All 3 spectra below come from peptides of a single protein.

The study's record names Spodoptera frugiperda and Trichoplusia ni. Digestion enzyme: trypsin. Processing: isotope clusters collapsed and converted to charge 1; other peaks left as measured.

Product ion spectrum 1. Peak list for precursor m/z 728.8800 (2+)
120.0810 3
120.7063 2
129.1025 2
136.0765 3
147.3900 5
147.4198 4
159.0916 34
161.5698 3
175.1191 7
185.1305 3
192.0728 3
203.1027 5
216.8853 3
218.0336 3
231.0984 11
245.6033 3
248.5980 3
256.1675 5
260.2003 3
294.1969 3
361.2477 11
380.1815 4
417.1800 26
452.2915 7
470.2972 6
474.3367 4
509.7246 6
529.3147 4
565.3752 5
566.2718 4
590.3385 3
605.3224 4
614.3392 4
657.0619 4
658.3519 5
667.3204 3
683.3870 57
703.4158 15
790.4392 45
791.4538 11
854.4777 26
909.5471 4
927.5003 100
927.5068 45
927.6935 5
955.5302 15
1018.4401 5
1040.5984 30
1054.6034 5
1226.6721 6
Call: TEWIHSLNTSIR, probability 99%
Fragment assignments:
- 159.0916: Imm-W
- 175.1191: y1
- 203.1027: a2
- 231.0984: b2
- 417.1800: b3
- 566.2718: EWIH internal
- 605.3224: y10-NH3^2
- 667.3204: b5
- 703.4158: y6
- 790.4392: y7
- 927.5003: y8
- 1040.5984: y9
- 1226.6721: y10

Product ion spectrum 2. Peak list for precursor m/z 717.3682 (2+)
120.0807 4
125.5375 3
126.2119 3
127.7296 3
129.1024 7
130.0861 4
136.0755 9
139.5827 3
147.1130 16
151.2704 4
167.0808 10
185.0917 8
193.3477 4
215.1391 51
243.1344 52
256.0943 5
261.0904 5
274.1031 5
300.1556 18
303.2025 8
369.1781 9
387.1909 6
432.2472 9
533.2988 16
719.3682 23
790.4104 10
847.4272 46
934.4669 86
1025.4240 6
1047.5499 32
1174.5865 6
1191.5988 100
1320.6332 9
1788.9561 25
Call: IEGSLSGAWTEGVK, probability 99%
Fragment assignments:
- 129.1024: y1-H2O
- 130.0861: y1-NH3
- 147.1130: y1
- 215.1391: a2
- 243.1344: b2
- 256.0943: EGS-H2O internal
- 274.1031: EGS internal
- 300.1556: b3
- 303.2025: y3
- 369.1781: b4-H2O
- 387.1909: b4
- 432.2472: y4
- 533.2988: y5
- 719.3682: y6
- 790.4104: y7
- 847.4272: y8
- 934.4669: y9
- 1047.5499: y10
- 1174.5865: y12-NH3
- 1191.5988: y12
- 1320.6332: y13

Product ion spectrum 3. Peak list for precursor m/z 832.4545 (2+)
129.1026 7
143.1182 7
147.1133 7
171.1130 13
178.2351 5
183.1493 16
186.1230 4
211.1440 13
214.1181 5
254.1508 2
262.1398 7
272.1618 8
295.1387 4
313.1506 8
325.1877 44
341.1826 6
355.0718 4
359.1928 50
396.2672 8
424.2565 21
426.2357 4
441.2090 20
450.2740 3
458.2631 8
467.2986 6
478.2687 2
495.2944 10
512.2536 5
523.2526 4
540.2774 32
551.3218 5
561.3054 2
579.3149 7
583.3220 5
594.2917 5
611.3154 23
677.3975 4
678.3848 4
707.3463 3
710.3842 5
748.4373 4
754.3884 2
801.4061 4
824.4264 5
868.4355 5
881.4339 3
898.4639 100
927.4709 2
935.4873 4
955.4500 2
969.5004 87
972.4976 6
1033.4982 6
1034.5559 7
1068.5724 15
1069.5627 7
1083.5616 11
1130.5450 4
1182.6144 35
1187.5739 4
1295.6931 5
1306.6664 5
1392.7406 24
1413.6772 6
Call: GLTPLNVAPSQQVPDK, probability 99%
Fragment assignments:
- 129.1026: y1-H2O
- 143.1182: a2
- 147.1133: y1
- 171.1130: b2
- 183.1493: PL-CO internal
- 186.1230: NV-CO internal
- 211.1440: PL internal
- 214.1181: NV internal
- 254.1508: b3-H2O
- 262.1398: y2
- 272.1618: b3
- 295.1387: PSQ-H2O internal
- 313.1506: PSQ internal
- 325.1877: PLN internal
- 341.1826: y3-H2O
- 359.1928: y3
- 424.2565: PLNV internal
- 426.2357: TPLN internal
- 441.2090: PSQQ internal
- 458.2631: y4
- 495.2944: PLNVA internal
- 540.2774: PSQQV internal
- 579.3149: b6-NH3
- 677.3975: b7-H2O
- 678.3848: b7-NH3
- 748.4373: b8-H2O
- 801.4061: y7
- 881.4339: y8-NH3
- 898.4639: y8
- 969.5004: y9
- 1068.5724: y10
- 1182.6144: y11
- 1295.6931: y12
- 1392.7406: y13

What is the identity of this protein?
Alsin isoform X1 (LOC113501041, A0A7E5WAT5, Trichoplusia ni).